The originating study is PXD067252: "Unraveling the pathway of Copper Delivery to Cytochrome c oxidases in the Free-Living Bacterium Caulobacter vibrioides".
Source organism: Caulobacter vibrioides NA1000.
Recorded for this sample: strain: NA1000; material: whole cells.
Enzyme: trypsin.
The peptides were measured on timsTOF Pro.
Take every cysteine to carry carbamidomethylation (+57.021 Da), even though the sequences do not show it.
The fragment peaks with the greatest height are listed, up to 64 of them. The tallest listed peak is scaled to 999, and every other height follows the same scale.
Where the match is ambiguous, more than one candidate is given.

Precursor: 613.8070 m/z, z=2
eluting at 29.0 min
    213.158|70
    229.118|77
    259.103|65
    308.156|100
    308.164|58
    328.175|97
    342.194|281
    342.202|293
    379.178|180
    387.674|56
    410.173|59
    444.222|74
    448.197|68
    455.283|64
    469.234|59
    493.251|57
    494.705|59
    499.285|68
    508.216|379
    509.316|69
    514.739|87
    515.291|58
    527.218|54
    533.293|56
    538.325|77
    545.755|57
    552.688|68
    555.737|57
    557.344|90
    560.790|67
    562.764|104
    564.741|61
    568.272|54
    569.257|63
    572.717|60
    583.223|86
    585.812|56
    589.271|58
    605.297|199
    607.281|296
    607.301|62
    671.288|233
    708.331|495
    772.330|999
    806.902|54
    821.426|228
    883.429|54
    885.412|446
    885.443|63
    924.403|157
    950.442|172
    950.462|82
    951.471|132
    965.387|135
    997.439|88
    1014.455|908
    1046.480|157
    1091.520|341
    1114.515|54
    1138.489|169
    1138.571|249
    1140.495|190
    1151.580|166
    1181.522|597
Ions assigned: y3 at 379.178, y4 at 508.216, y5 at 671.288, y6 at 772.330, y7 at 885.412, y8 at 1014.455, b2 at 213.158, b3 at 342.202, b4 at 455.283, y4-64 at 444.222, y5-64 at 607.281, y6-64 at 708.331, y8-64 at 950.462, y8-17 at 997.439, b5-18 at 538.325, precursor-17^2+ at 605.297
Putative IDs:
1. LVEITYEGM(+15.99)R - 99%
Modifications: oxidation on M9
Elemental formula: C53H87N13O18S
Calculated mass: 1225.6013 Da
Precursor mass error: -1.5 ppm
Share of listed intensity explained: 48%
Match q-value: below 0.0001
Protein match: Methionine aminopeptidase (map, A0A0H3C9X3)
Position in protein: 138-147
Protein's organism: Caulobacter vibrioides
Observed mass: 1225.599 Da
Order not fixed by the main ion series: L1-V2, G8-R10